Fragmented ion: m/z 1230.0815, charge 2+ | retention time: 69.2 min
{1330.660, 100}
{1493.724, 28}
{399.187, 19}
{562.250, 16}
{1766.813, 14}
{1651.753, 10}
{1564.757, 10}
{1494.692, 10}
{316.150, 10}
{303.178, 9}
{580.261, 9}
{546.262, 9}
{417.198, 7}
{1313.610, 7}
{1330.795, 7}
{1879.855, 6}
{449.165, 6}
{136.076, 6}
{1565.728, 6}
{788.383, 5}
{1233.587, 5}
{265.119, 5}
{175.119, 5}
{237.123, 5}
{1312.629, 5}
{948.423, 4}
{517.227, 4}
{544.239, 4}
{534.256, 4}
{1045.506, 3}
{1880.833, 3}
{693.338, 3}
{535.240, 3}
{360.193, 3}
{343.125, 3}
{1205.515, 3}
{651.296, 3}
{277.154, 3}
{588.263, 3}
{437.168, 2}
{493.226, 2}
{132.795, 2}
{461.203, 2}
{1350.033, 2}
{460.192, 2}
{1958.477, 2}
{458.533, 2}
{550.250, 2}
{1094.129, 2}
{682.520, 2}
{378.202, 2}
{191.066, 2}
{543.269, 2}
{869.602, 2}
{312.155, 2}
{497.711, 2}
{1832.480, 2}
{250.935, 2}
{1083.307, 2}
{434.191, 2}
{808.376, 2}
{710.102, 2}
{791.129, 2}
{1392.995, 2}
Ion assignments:
175.119  y1
303.178  y2
546.262  y4
788.383  y6
1330.660  y12
1493.724  y13
1564.757  y14
1766.813  y16
316.150  b3
417.198  b4
580.261  b5
693.338  b6
808.376  b7
399.187  b4-H2O
562.250  b5-H2O
948.423  b9-H2O
237.123  int(TY-CO)
265.119  int(TY)
277.154  int(YI)
360.193  int(LTY-H2O)
378.202  int(LTY)
437.168  int(DSAY)
493.226  int(DLTY)
136.076  imm. Y
Ranking:
* SDLTYIDSAYPSTGSILENEQR - 99%
Chemical formula: C105H163N27O41
Backbone bonds with an ion: 12 of 21
From protein: Ras-specific guanine nucleotide-releasing factor RalGPS2 (RALGPS2, Q86X27)
Location: 207-228
Protein's organism: Homo sapiens
Residues the ladder does not order: S1-L3, P11-I16, L17-E18, N19-E20

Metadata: The sample was prepared from Homo sapiens. The sample: clinical group: histologically normal; time: adult; material: B cells; extract: basic reversed-phase peptide fractionation; method: basic reversed-phase fractionation, LTQ Orbitrap Elite; fraction: 06. Fragmentation used: HCD.